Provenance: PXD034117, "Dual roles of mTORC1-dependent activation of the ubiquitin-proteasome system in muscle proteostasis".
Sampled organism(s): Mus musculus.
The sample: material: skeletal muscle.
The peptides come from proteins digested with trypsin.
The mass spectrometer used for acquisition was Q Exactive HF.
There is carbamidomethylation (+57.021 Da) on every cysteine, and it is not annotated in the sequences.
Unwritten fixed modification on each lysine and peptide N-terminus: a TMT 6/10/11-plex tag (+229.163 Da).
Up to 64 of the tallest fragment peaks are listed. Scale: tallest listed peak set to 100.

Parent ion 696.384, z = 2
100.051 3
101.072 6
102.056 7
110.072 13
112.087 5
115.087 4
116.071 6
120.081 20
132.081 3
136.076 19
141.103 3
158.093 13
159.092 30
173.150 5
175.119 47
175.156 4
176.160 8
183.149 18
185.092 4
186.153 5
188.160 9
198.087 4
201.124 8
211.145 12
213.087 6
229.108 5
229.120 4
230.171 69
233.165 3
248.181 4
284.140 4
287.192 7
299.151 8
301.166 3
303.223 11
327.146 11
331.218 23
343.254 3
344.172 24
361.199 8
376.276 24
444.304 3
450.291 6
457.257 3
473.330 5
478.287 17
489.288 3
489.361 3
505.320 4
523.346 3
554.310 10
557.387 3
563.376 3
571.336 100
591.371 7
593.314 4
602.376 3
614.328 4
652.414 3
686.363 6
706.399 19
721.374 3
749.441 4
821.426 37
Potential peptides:
- TFLDDPIWR: 99%
PTMs: only the fixed ones; Calculated monoisotopic mass: 1390.7448 Da; Share of listed intensity explained: 70%; Protein match: Cytoplasmic FMR1-interacting protein 1 (Cyfip1, Q7TMB8); Species: Mus musculus; Observed mass: 1390.753 Da; Residues the ladder does not order: P6-I7
Interpreted peaks: y1 at 175.119, y2 at 361.199, y4 at 571.336, y5 at 686.363, b1 at 331.218, b2 at 478.287, b3 at 591.371, b4 at 706.399, b5 at 821.426, y1-NH3 at 158.093, y2-NH3 at 344.172, y3-NH3 at 457.257, y4-NH3 at 554.310, a1 at 303.223, a2 at 450.291, a3 at 563.376, int PI-CO at 183.149, int DP-CO at 185.092, int LD-CO at 201.124, int PI at 211.145, int DP at 213.087, int LD at 229.120, immonium R-NH3 at 112.087, immonium F at 120.081, immonium W at 159.092, cleaved tag at 230.171